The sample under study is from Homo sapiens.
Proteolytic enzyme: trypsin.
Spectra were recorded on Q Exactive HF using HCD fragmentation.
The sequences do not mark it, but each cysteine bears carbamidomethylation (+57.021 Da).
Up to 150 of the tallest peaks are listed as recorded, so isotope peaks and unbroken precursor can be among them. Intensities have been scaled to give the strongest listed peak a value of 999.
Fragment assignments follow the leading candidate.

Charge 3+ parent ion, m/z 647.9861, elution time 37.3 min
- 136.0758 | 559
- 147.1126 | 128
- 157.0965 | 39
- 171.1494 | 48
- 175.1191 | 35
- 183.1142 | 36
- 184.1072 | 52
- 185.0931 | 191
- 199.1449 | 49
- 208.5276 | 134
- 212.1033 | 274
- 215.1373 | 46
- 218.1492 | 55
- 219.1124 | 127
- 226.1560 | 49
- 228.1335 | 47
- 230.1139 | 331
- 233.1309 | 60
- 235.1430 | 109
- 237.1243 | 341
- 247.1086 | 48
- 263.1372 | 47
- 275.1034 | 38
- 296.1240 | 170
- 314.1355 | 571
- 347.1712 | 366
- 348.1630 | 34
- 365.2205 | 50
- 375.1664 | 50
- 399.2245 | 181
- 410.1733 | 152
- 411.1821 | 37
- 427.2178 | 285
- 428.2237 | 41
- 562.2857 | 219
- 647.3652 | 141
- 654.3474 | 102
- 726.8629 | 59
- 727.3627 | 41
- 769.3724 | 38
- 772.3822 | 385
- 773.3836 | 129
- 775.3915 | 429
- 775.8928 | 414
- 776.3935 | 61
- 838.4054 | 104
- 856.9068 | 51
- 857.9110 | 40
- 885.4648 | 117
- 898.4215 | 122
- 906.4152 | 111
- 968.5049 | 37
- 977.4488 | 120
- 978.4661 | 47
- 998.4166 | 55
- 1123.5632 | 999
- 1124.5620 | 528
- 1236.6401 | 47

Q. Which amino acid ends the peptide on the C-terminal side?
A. Lysine, written K.

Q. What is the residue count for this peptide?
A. It contains 18 residues.

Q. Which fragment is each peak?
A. {"147.1126": "y1", "218.1492": "y2", "365.2205": "y3", "183.1142": "y3++", "654.3474": "y6", "769.3724": "y7", "898.4215": "y8", "1123.5632": "y10", "562.2857": "y10++", "1236.6401": "y11", "726.8629": "y13++", "775.3915": "y14++", "230.1139": "b3", "212.1033": "b3-H2O", "375.1664": "b4-H2O", "157.0965": "internal-PS-CO", "185.0931": "internal-PS", "219.1124": "internal-FA", "226.1560": "internal-PK", "296.1240": "internal-PSE-H2O", "314.1355": "internal-PSE", "427.2178": "internal-PSEI", "136.0758": "imm Y", "428.2237": "internal-PSEI isotope", "727.3627": "y13++ isotope", "775.8928": "y14++ isotope", "776.3935": "y14++ 2nd isotope", "1124.5620": "y10 isotope"}

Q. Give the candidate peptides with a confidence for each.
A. GATYPSEIPKEDSTTFAK (99%)

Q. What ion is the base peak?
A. Peak at m/z 1123.5632, assigned y10: the last 10 residues (PKEDSTTFAK), charge 1+.

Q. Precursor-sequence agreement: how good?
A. Computed m/z 647.9862, giving -0.1 ppm error.